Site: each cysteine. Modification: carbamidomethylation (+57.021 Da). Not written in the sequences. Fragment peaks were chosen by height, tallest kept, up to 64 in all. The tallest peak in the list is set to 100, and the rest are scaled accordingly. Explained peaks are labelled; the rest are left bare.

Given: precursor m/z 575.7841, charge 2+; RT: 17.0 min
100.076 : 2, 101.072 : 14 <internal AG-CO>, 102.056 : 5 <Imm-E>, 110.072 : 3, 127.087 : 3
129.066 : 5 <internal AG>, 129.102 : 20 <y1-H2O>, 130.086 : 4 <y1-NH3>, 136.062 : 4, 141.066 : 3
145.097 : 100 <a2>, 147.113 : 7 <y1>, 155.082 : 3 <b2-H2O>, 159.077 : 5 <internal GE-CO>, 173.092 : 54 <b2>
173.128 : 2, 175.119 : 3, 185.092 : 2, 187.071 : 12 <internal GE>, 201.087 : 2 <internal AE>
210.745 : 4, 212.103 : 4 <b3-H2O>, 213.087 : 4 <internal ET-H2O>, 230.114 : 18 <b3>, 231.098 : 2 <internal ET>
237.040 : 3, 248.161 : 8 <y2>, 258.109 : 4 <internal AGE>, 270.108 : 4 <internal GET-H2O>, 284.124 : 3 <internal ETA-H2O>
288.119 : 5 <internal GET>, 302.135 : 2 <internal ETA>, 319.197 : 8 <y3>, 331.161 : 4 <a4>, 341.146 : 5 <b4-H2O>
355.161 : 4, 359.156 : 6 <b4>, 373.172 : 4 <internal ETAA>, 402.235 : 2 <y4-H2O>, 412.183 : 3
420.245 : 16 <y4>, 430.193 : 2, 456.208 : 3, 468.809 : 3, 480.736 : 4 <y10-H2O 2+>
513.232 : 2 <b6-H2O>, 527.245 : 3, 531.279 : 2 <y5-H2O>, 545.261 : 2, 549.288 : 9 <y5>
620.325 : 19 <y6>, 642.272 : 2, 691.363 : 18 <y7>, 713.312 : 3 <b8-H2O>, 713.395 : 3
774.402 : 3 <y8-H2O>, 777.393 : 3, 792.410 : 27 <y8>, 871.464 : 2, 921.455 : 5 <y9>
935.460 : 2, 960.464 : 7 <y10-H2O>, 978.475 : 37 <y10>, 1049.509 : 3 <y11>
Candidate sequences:
#1 TAGETAAETATK | 0.99
Mods: none; Molecular formula: C46H79N13O21; Calculated mass: 1149.5513 Da; Error: +2.0 ppm; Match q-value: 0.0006; Order not shown by the fragments: none

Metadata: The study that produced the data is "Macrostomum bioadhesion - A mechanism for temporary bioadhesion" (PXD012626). Species: Macrostomum lignano. Sample details: strain: DV1. The protease here was trypsin. Note that the data were acquired on Q Exactive with HCD fragmentation.